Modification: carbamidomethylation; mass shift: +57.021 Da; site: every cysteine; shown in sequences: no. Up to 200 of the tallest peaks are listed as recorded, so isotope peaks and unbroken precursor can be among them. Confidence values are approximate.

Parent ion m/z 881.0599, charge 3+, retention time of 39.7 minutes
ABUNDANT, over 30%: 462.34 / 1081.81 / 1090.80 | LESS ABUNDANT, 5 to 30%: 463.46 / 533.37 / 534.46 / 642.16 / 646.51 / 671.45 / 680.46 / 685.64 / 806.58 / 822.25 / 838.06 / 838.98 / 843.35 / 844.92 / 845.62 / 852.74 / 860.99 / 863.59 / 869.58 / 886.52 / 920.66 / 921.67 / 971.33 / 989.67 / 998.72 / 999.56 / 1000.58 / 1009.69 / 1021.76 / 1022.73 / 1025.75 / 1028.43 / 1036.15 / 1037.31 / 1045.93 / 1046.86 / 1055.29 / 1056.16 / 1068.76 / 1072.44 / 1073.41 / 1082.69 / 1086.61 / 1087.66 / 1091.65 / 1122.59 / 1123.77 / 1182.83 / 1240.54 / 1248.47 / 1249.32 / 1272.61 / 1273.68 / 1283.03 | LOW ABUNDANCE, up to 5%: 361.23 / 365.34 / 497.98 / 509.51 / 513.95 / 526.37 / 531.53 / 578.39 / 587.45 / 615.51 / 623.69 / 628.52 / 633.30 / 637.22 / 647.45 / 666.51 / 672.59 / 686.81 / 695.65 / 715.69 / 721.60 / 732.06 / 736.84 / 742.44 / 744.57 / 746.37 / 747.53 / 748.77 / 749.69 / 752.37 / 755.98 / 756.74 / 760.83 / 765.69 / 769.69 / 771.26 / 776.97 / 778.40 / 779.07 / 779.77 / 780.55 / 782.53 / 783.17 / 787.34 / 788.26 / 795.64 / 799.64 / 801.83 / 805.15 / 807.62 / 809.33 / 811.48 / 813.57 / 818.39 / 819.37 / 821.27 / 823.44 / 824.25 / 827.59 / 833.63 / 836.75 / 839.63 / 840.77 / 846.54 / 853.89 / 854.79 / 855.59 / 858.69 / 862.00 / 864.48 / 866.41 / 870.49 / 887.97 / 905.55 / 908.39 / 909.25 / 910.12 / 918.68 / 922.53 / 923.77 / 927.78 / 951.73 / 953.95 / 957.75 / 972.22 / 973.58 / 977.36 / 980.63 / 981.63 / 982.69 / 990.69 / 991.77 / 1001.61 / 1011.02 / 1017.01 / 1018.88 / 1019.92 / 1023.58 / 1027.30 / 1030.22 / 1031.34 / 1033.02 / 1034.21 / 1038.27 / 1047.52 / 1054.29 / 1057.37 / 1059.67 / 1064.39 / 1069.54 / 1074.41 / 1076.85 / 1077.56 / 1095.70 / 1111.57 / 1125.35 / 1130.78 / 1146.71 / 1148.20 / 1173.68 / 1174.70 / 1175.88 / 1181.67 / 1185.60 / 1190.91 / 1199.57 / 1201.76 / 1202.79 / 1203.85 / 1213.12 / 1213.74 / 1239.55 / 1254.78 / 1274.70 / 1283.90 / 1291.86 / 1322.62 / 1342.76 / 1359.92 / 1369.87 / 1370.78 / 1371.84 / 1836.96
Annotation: y3 +FAK = 365.34, y4 +P = 462.34, y5 +A = 533.37, y6 +L = 646.51, y7 +C = 806.58, y8 +N = 920.66, y9 +T = 1021.76, y10 +T = 1122.59, y12 2+ +SC = 685.64, y15 2+ +SN(+0.98)A = 822.25, b7 = 787.34, b8 +V = 886.52, b9 +I = 999.56, b10 +S = 1086.61, b12 +N(+0.98)A = 1272.61, b18 2+ = 998.72, b19 2+ +L = 1055.29, b20 2+ +A = 1090.80, b23 2+ +PFA = 1248.47, b20-H2O 2+ = 1081.81, y16-H2O 2+ or b8-NH3 = 869.58, y4 iso1 = 463.46, y6 iso1 = 647.45, y7 iso1 = 807.62, y8 iso1 = 921.67, b9 iso1 = 1000.58, y9 iso1 = 1022.73, b10 iso1 = 1087.66
Plausible peptides:
#1 YDAANHDVISN(+0.98)ASCTTNCLAPFAK [high]
Precursor error: -0.2 ppm | Backbone bonds with an ion: 14 of 23 | Observed mass: 2640.158 Da | Order taken from the database: Y1-D7, N11-A12, S13-C14, F22-A23

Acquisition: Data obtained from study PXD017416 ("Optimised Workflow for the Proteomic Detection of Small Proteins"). The analysed material came from Bacillus subtilis subsp. subtilis str. 168. Recorded for this sample: strain: 168 trp+; material: cells (intracellular proteins); extract: Lys-C digest; method: LTQ Orbitrap Elite, CID. MS2 fragmentation method: CID. Fragment masses are of low resolution, good to about 0.5 m/z.